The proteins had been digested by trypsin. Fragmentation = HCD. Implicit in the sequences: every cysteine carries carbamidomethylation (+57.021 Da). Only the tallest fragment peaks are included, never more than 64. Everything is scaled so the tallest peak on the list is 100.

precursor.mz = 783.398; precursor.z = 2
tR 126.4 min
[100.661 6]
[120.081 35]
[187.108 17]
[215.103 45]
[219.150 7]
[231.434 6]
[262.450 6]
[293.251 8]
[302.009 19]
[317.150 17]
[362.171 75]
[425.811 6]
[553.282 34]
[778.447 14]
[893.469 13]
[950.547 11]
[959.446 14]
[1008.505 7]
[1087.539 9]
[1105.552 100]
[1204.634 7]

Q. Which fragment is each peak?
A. 778.447: y6 | 893.469: y7 +D | 1008.505: y8 +D | 1105.552: y9 +P | 553.282: y9 2+ | 1204.634: y10 +V | 215.103: b2 +DV | 362.171: b3 +F | 1087.539: y9-H2O | 187.108: a2 | 120.081: imm F

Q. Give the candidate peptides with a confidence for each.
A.
1. DVFVPDDKQEFVK 99%

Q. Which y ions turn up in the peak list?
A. y6, y7, y8, y9 and y10.

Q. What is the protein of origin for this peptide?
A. Myosin-7 (MYH7, P12883), residues 36 to 48.

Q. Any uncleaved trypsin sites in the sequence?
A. The missed-cleavage count is 1, with no cut after K8.

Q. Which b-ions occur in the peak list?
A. b2 and b3.